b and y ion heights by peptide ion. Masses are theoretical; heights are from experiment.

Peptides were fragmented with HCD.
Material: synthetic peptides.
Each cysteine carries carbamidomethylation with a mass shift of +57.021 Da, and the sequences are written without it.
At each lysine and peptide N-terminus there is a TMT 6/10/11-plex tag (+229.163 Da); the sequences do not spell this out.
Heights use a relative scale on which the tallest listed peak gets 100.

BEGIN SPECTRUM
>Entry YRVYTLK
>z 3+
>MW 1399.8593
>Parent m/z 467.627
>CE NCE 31
m/z | INTENSITY % | annotation
--- | --- | ---
245.184 | 10 | y2^2+
275.171 | 62 | b2^2+
295.707 | 3 | y3^2+
324.705 | 10 | b3^2+
376.276 | 100 | y1
393.234 | 7 | b1
406.237 | 14 | b4^2+
456.761 | 10 | b5^2+
489.360 | 62 | y2
513.303 | 7 | b6^2+
590.407 | 41 | y3
753.471 | 14 | y4
852.539 | 7 | y5
END SPECTRUM

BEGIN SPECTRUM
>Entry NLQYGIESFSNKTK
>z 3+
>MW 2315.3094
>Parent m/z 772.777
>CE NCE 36
m/z | INTENSITY % | annotation
--- | --- | ---
344.213 | 100 | b1
376.276 | 86 | y1
417.794 | 12 | y3^2+
457.297 | 65 | b2
474.816 | 24 | y4^2+
477.323 | 44 | y2
518.332 | 29 | y5^2+
585.356 | 99 | b3
591.866 | 21 | y6^2+
635.382 | 62 | y7^2+
699.903 | 32 | y8^2+
748.419 | 39 | b4
756.445 | 19 | y9^2+
784.956 | 56 | y10^2+
805.441 | 62 | b5
834.581 | 12 | y3
866.488 | 67 | y11^2+
918.525 | 32 | b6
920.504 | 17 | b12^2+
930.517 | 33 | y12^2+
948.624 | 17 | y4
971.028 | 18 | b13^2+
987.059 | 31 | y13^2+
1035.656 | 38 | y5
1047.567 | 39 | b7
1134.599 | 18 | b8
1182.725 | 11 | y6
1269.757 | 24 | y7
1398.799 | 26 | y8
1568.905 | 15 | y10
1731.968 | 10 | y11
END SPECTRUM

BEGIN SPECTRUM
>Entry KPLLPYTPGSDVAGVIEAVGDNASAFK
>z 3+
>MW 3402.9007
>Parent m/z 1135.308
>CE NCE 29
m/z | INTENSITY % | annotation
--- | --- | ---
294.218 | 2 | b1^2+
376.276 | 19 | y1
399.286 | 3 | b3^2+
455.828 | 14 | b4^2+
504.355 | 2 | b5^2+
523.344 | 19 | y2
569.309 | 2 | y9^2+
585.886 | 11 | b6^2+
587.428 | 29 | b1
594.381 | 13 | y3
604.827 | 2 | y10^2+
636.410 | 35 | b7^2+
681.413 | 23 | y4
713.447 | 4 | b9^2+
725.891 | 1 | y12^2+
752.450 | 11 | y5
756.963 | 5 | b10^2+
797.565 | 7 | b3
814.477 | 48 | b11^2+
864.011 | 39 | b12^2+
866.493 | 23 | y6
899.529 | 42 | b13^2+
910.649 | 52 | b4
928.040 | 71 | b14^2+
977.574 | 71 | b15^2+
981.520 | 17 | y7
1034.116 | 32 | b16^2+
1038.542 | 100 | y8
1067.055 | 12 | y20^2+
1098.638 | 39 | b17^2+
1117.579 | 2 | y21^2+
1134.156 | 32 | b18^2+
1137.610 | 39 | y9
1170.765 | 15 | b6
1183.690 | 16 | b19^2+
1208.647 | 34 | y10
1212.201 | 3 | b20^2+
1247.637 | 4 | y23^2+
1269.715 | 5 | b21^2+
1271.813 | 50 | b7
1326.736 | 3 | b22^2+
1337.690 | 41 | y11
1362.255 | 5 | b23^2+
1405.771 | 2 | b24^2+
1409.247 | 1 | y26^2+
1425.887 | 2 | b9
1441.289 | 1 | b25^2+
1450.774 | 39 | y12
1512.919 | 3 | b10
1549.842 | 5 | y13
1606.864 | 18 | y14
1627.946 | 4 | b11
1677.901 | 12 | y15
1727.014 | 6 | b12
1776.969 | 2 | y16
1798.052 | 6 | b13
1855.073 | 3 | b14
1954.141 | 4 | b15
END SPECTRUM

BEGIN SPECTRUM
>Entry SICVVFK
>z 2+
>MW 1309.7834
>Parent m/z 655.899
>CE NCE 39
m/z | INTENSITY % | annotation
--- | --- | ---
317.202 | 94 | b1
376.276 | 88 | y1
430.286 | 51 | b2
523.344 | 100 | y2
590.317 | 81 | b3
622.413 | 70 | y3
689.385 | 61 | b4
721.481 | 30 | y4
788.454 | 59 | b5
881.512 | 45 | y5
935.522 | 14 | b6
994.596 | 15 | y6
END SPECTRUM

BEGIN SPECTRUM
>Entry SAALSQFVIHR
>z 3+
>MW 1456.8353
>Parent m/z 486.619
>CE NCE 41
m/z | INTENSITY % | annotation
--- | --- | ---
175.119 | 75 | y1
312.178 | 13 | y2
317.202 | 15 | b1
388.239 | 34 | b2
425.262 | 24 | y3
459.276 | 100 | b3
524.330 | 24 | y4
572.361 | 30 | b4
642.369 | 8 | b10^2+
659.393 | 11 | b5
671.399 | 22 | y5
787.451 | 9 | b6
799.457 | 5 | y6
END SPECTRUM

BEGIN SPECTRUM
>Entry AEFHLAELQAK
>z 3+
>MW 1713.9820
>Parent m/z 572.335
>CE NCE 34
m/z | INTENSITY % | annotation
--- | --- | ---
357.692 | 100 | b4^2+
376.276 | 22 | y1
414.234 | 41 | b5^2+
430.250 | 10 | b2
447.313 | 43 | y2
449.753 | 39 | b6^2+
514.274 | 67 | b7^2+
570.816 | 12 | b8^2+
575.371 | 38 | y3
577.318 | 36 | b3
634.845 | 5 | b9^2+
670.364 | 1 | b10^2+
688.456 | 18 | y4
714.377 | 22 | b4
817.498 | 14 | y5
827.461 | 3 | b5
888.535 | 15 | y6
898.498 | 2 | b6
1001.619 | 2 | y7
1027.541 | 2 | b7
END SPECTRUM

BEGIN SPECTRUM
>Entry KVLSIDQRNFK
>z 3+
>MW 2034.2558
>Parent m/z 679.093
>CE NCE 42
m/z | INTENSITY % | annotation
--- | --- | ---
294.218 | 5 | b1^2+
343.752 | 6 | b2^2+
376.276 | 29 | y1
397.248 | 2 | y4^2+
400.294 | 11 | b3^2+
443.810 | 9 | b4^2+
461.277 | 100 | y5^2+
518.790 | 2 | y6^2+
523.344 | 14 | y2
557.865 | 19 | b6^2+
587.428 | 26 | b1
621.895 | 3 | b7^2+
637.387 | 19 | y3
686.497 | 12 | b2
699.945 | 2 | b8^2+
724.925 | 3 | y10^2+
799.581 | 7 | b3
886.613 | 8 | b4
921.547 | 16 | y5
999.697 | 3 | b5
1114.724 | 25 | b6
1349.774 | 2 | y9
1448.842 | 2 | y10
END SPECTRUM

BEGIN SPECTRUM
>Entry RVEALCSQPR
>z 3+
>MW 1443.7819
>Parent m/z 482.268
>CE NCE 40
m/z | INTENSITY % | annotation
--- | --- | ---
175.119 | 77 | y1
193.639 | 28 | b1^2+
272.172 | 51 | y2
307.695 | 72 | b3^2+
324.150 | 8 | y5^2+
343.213 | 30 | b4^2+
399.755 | 29 | b5^2+
400.230 | 12 | y3
479.771 | 53 | b6^2+
487.262 | 85 | y4
523.287 | 27 | b7^2+
587.316 | 27 | b8^2+
614.382 | 12 | b3
635.842 | 9 | b9^2+
647.293 | 100 | y5
685.419 | 12 | b4
760.377 | 23 | y6
798.503 | 8 | b5
831.414 | 21 | y7
958.534 | 4 | b6
960.457 | 6 | y8
1045.566 | 4 | b7
1059.525 | 7 | y9
END SPECTRUM

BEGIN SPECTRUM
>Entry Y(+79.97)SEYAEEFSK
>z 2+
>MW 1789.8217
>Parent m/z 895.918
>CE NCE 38
m/z | INTENSITY % | annotation
--- | --- | ---
376.276 | 100 | y1
463.308 | 98 | y2
473.200 | 96 | b1
560.232 | 38 | b2
610.376 | 81 | y3
689.274 | 92 | b3
739.419 | 48 | y4
852.338 | 59 | b4
868.461 | 35 | y5
923.375 | 44 | b5
939.498 | 34 | y6
1052.417 | 45 | b6
1102.562 | 26 | y7
1181.460 | 31 | b7
1231.604 | 7 | y8
1318.636 | 19 | y9
1328.529 | 15 | b8
1415.561 | 3 | b9
END SPECTRUM

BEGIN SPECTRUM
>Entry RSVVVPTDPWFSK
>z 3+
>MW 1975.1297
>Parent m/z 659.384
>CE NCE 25
m/z | INTENSITY % | annotation
--- | --- | ---
336.224 | 1 | b4^2+
376.276 | 3 | y1
385.758 | 4 | b5^2+
434.284 | 2 | b6^2+
447.258 | 17 | y5^2+
463.308 | 13 | y2
484.808 | 2 | b7^2+
504.771 | 3 | y6^2+
542.322 | 100 | b8^2+
590.848 | 8 | b9^2+
603.821 | 7 | y8^2+
610.376 | 15 | y3
683.888 | 12 | b10^2+
757.422 | 7 | b11^2+
770.509 | 7 | b5
796.456 | 5 | y4
800.938 | 2 | b12^2+
893.508 | 45 | y5
968.609 | 2 | b7
1008.535 | 1 | y6
1083.636 | 14 | b8
1206.636 | 2 | y8
END SPECTRUM